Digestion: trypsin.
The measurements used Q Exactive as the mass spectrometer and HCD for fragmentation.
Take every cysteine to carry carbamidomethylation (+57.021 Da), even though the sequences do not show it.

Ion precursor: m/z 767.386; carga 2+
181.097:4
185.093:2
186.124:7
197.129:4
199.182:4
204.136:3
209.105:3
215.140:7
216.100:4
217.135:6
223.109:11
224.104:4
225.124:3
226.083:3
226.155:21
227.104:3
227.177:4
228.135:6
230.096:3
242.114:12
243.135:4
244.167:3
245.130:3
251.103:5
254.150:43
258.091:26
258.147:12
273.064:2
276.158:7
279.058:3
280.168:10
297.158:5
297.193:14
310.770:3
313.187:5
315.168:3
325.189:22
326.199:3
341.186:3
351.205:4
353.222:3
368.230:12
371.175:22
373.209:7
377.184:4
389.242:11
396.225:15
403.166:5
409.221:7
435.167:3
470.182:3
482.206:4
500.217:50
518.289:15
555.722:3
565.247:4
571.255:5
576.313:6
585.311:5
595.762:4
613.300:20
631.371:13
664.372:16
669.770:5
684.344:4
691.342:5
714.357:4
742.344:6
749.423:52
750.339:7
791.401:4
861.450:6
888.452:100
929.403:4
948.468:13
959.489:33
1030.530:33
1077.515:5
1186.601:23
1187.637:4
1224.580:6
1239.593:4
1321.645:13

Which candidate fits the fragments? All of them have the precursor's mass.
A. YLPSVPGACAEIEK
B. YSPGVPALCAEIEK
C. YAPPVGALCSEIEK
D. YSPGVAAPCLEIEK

It is D, YSPGVAAPCLEIEK. A count of matched b and y ions gives 3 for A, 6 for B, 4 for C and 9 for D.

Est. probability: 99%
What each peak is: 276.158 [y2], 389.242 [y3], 518.289 [y4], 631.371 [y5], 791.401 [y6], 888.452 [y7], 959.489 [y8], 1030.530 [y9], 251.103 [b2], 258.147 [y2-H2O], 223.109 [a2], 224.104 [int SPG-H2O], 228.135 [int GVA], 242.114 [int SPG], 254.150 [int PGV], 325.189 [int PGVA], 341.186 [int SPGV], 371.175 [int PCL], 396.225 [int PGVAA], 403.166 [int CLE], 500.217 [int PCLE], 742.344 [int PCLEIE]